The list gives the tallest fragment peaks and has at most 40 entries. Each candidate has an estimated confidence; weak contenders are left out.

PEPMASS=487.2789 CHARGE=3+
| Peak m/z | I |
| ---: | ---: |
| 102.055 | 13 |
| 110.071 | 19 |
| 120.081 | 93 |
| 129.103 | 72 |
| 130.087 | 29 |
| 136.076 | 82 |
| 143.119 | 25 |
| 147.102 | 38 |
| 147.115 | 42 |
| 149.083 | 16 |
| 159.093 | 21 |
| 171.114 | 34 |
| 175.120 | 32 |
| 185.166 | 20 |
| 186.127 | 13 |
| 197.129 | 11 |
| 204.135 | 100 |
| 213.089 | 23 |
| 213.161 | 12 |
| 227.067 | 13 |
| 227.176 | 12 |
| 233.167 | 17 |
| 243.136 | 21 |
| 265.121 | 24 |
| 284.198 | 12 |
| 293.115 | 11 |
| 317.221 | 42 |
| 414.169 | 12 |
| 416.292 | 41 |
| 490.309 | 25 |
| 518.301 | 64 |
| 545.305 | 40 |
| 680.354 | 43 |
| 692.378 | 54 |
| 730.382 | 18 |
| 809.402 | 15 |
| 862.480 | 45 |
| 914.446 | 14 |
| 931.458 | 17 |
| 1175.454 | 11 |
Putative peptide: KFEIPDSNIVIGK [confident, 99%]
Mods: none; Calculated monoisotopic mass: 1458.8082 Da; Backbone bonds with an ion: 7 of 12; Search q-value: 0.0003; Protein match: ATP-dependent RNA helicase MRH4, mitochondrial (MRH4, P53166); Location: 458-470; Neutral mass: 1458.815 Da; Residues whose order the peaks leave open: K1-I4, P5-D6, S7-N8
Peak assignments:
mz,ion
102.055,E immonium
120.081,F immonium
129.103,y1-H2O
130.087,y1-NH3
147.115,y1
186.127,y2-H2O
204.135,y2
317.221,y3
416.292,y4
490.309,a4
518.301,b4
730.382,b6
931.458,b8

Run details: Biological source: Saccharomyces cerevisiae. Sample conditions: material: mitochondria; genotype: fmp40 deletion; method: Orbitrap Exploris 480, DDA positive mode. Digestion of the proteins employed trypsin. MS/MS fragmentation: HCD.